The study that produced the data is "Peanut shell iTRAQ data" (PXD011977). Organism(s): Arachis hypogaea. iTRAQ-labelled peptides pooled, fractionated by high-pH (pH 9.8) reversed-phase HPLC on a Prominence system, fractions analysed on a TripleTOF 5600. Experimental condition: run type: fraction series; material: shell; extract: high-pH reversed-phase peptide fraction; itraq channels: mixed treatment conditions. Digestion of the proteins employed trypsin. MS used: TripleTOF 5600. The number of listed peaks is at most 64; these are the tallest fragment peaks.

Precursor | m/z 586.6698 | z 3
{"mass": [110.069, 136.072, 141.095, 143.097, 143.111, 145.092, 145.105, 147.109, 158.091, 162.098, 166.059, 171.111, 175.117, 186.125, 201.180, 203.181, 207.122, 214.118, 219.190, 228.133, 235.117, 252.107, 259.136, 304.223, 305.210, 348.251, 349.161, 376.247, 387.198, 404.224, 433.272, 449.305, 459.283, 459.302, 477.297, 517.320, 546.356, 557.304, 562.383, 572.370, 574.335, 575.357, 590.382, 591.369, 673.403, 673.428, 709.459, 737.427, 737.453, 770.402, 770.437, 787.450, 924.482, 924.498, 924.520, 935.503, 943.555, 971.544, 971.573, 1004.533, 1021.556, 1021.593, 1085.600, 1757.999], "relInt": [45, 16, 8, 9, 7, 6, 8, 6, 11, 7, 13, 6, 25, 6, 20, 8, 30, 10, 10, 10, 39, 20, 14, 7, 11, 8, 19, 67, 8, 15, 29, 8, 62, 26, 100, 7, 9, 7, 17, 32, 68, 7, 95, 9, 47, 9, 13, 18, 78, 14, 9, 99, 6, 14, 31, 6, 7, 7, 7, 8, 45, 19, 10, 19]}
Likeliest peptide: [iTRAQ8plex]-ATIFPHNVGLGATR
Match probability: 0.99
Also possible: none
Mods: an iTRAQ 8-plex tag on the N-terminus
Chemical formula: C72[13C]7H128N23[15N]O21
Matched intensity: 73%
Cleavages seen: 10 of 13
Peak assignments: 175.117 (y1), 404.224 (y4), 574.335 (y6), 673.403 (y7), 787.450 (y8), 924.498 (y9), 1021.556 (y10), 376.247 (b1), 477.297 (b2), 590.382 (b3), 737.453 (b4), 971.573 (b6), 1085.600 (b7), 158.091 (y1-NH3), 259.136 (y2-NH3), 387.198 (y4-NH3), 557.304 (y6-NH3), 770.402 (y8-NH3), 1004.533 (y10-NH3), 459.283 (b2-H2O), 572.370 (b3-H2O), 348.251 (a1), 449.305 (a2), 562.383 (a3), 709.459 (a4), 1757.999 (precursor), 171.111 (GL internal), 186.125 (NV-CO internal), 214.118 (NV internal), 228.133 (GLG internal), 235.117 (PH internal), 349.161 (PHN internal), 110.069 (Imm-H)